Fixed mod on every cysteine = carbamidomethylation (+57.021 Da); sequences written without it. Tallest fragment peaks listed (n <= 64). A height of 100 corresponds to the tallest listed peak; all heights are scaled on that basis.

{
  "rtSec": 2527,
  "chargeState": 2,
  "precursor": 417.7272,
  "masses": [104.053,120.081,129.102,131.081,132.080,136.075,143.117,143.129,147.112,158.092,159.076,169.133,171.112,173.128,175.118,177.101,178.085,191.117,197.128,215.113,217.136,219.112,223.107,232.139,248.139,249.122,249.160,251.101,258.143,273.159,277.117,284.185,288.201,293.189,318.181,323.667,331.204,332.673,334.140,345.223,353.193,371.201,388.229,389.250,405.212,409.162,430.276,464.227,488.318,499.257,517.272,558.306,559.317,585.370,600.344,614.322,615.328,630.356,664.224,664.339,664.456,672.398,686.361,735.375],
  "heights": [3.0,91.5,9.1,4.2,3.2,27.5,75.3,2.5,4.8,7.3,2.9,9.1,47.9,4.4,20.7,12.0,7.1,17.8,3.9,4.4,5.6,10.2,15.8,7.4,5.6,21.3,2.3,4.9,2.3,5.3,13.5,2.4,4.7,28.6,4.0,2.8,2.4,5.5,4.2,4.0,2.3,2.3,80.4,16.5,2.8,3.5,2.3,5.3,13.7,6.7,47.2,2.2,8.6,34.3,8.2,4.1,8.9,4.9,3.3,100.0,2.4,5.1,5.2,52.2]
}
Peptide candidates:
1. VAFEGVGR	99%
Molecular formula: C37H59N11O11
Calculated monoisotopic mass: 833.4396 Da
Matched intensity: 67%
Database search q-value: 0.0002
Protein: Uncharacterized protein (Mp_5g00410, A0AAF6BDF8)
Protein positions: 183-190
Stretches of unproven order: none
Labelled peaks:
- 175.118: y1
- 232.139: y2
- 331.204: y3
- 388.229: y4
- 517.272: y5
- 664.339: y6
- 332.673: y6 2+
- 735.375: y7
- 171.112: b2
- 318.181: b3
- 158.092: y1-NH3
- 215.113: y2-NH3
- 371.201: y4-NH3
- 499.257: y5-H2O
- 323.667: y6-H2O 2+
- 143.117: a2
- 191.117: int AF-CO
- 219.112: int AF
- 249.122: int FE-CO
- 277.117: int FE
- 334.140: int FEG
- 120.081: imm. F

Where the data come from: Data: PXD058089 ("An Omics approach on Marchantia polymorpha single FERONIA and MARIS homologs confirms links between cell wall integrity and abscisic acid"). Taxonomy: Marchantia polymorpha. Sample conditions: run type: fraction series; material: thallus with rhizoids; pooled conditions: Tak-1, Tak-2, Mpfer-1, Mpmri-1; extract: strong cation exchange fractionation; fraction: SCX fraction 7. Protease used: trypsin. Acquisition details: instrument Q Exactive Plus, fragmentation HCD.